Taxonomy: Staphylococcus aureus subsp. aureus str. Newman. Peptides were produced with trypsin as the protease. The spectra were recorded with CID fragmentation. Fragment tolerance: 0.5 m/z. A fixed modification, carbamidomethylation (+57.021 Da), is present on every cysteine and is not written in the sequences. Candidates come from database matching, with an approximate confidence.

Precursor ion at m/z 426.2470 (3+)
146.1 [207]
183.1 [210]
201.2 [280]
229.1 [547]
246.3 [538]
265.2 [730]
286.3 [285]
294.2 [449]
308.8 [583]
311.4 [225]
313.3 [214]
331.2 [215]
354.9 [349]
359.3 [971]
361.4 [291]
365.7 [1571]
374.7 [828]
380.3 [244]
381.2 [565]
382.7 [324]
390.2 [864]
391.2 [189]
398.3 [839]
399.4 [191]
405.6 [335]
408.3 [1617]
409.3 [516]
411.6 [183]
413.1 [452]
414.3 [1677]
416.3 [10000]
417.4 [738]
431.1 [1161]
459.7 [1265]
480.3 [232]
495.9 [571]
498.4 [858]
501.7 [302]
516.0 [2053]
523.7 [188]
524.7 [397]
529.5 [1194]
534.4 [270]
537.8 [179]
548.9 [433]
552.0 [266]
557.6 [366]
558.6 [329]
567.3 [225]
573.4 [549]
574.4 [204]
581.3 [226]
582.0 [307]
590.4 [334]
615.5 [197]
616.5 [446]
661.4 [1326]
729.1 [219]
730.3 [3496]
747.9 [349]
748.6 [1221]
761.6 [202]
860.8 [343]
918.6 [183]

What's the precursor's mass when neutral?
The calculation (m/z − 1.00728) × 3 returns 1275.719 Da.

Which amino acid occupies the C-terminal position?
R = arginine.

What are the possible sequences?
* LDAVVYSLGLAR: firm, 99%

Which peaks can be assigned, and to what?
y2 (246.3); y3 (359.3); y4 (416.3); y5 (529.5); y6 (616.5); y6++ (308.8); y7++ (390.2); b2 (229.1); b5 (498.4); b6 (661.4); b6++ (331.2); b7 (748.6); b7++ (374.7); b9 (918.6); b9++ (459.7); b11++ (552.0); y4-H2O (398.3); y10-H2O++ (516.0); b7-H2O++ (365.7); a2 (201.2); b8++ or y8-H2O++ (431.1); y4 iso1 (417.4)